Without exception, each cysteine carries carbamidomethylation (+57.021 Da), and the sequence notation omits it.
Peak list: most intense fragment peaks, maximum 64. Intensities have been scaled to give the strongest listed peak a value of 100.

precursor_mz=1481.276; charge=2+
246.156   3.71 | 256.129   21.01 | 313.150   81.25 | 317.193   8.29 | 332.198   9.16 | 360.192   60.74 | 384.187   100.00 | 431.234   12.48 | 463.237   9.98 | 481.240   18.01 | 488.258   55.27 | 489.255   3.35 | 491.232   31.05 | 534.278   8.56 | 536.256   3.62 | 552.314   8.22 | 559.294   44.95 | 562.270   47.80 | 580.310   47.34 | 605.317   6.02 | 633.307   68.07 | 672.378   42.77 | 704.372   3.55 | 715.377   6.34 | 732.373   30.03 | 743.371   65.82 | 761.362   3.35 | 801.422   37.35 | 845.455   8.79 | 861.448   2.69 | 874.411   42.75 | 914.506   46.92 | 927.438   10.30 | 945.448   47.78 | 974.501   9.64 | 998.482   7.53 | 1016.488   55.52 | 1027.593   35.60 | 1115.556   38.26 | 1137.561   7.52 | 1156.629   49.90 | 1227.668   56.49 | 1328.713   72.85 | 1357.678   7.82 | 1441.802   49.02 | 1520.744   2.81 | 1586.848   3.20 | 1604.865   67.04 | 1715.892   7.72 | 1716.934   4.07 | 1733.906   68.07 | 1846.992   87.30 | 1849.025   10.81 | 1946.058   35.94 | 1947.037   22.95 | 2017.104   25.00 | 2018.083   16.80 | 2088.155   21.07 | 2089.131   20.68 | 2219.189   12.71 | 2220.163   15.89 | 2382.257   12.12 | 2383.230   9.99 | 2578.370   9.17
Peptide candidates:
- [Formyl]-VGAGAPVYMAAVLEYLTAEILELAGNAAR: 0.90
Elemental formula: C133H213N33O41S; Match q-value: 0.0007; Precursor neutral mass: 2960.537 Da
Marked peaks:
mz,ion
246.16,y2
256.13,b3
313.15,b4
317.19,y3
360.19,internal-PVY
384.19,b5
431.23,y4
481.24,b6
488.26,y5
491.23,internal-PVYM
552.31,a7
559.29,y6
562.27,internal-PVYMA
580.31,b7
633.31,internal-PVYMAA
672.38,y7
715.38,a8
743.37,b8
801.42,y8
874.41,b9
914.51,y9
927.44,b10-H2O
945.45,b10
998.48,b11-H2O
1016.49,b11
1027.59,y10
1115.56,b12
1156.63,y11
1227.67,y12
1328.71,y13
1357.68,b14
1441.80,y14
1520.74,b15
1586.85,y15-H2O
1604.87,y15
1715.89,y16-H2O
1733.91,y16
1846.99,y17
1946.06,y18
2017.10,y19
2219.19,y21
2578.37,y24

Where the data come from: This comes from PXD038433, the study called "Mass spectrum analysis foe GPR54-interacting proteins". Source species: Mus musculus. The study asks how the GPCR Gpr54, activated by kisspeptin-10 (Kp-10), controls Src kinase activity in osteoclasts. Gpr54 was immunoprecipitated from RAW264.7 macrophage lysates with or without 20 minutes of Kp-10 treatment, and co-precipitated proteins, especially phosphatases, were identified by label-free mass spectrometry. Sample conditions: strain: RAW264.7; material: macrophage cell line whole-cell lysate; time: 20 minutes; extract: anti-Gpr54 immunoprecipitation, on-bead tryptic digest. Peptides were produced with trypsin as the protease. Acquired on Q Exactive with HCD.